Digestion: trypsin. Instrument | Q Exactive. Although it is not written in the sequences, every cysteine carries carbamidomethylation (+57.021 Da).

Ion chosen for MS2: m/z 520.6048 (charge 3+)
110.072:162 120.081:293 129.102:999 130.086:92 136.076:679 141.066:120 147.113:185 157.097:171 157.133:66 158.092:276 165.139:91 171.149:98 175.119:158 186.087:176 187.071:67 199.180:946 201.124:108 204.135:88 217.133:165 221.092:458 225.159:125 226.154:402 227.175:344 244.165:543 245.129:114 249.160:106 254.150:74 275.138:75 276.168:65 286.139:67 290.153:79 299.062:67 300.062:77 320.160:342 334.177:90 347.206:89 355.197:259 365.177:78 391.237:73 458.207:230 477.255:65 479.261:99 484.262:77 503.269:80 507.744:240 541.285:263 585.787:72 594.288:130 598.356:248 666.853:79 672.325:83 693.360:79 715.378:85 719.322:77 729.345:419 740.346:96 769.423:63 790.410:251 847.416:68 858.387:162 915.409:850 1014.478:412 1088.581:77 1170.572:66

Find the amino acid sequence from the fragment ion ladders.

The precursor ion (m/z 520.6048, charge 3+) has a neutral mass of 1558.793 Da.

y ladder from the C-terminus, baseline water + proton = 19.018:
y1 175.119: +156.101 = R
y2 276.168: +101.049 = T
y3 347.206: +71.038 = A
y4 484.262: +137.056 = H
y5 541.285: +57.023 = G
y6 672.325: +131.040 = M
y7 729.345: +57.020 = G
y8 858.387: +129.042 = E
y9 915.409: +57.022 = G
y10 1014.478: +99.069 = V
y(n) 1170.572: +156.094 = a gap (could be R, or G + V, in either order)
Last y -> MH+ (whole peptide): 389.23 = a gap (residues unknown)

These singly charged ions give only part of the sequence: {389.23}{156.094}VGEGMGHATR.

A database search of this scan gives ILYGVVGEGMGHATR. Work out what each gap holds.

389.23: ILY, 389.231 by calculation
156.094: GV, 156.090 by calculation
Peptide mass: 1558.793 Da (calculated).

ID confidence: 99%
Assigned peaks: 110.072: immonium H | 129.102: internal-GV-CO | 136.076: immonium Y | 157.097: internal-GV | 158.092: y1-NH3 | 175.119: y1 | 187.071: internal-GE | 199.180: a2 | 221.092: internal-YG | 227.175: b2 | 276.168: y2 | 286.139: internal-VGE | 320.160: internal-YGV | 334.177: internal-LYG | 347.206: y3 | 365.177: y7^2+ | 458.207: y9^2+ | 484.262: y4 | 507.744: y10^2+ | 541.285: y5 | 585.787: y12^2+ | 672.325: y6 | 729.345: y7 | 858.387: y8 | 915.409: y9 | 1014.478: y10 | 1170.572: y12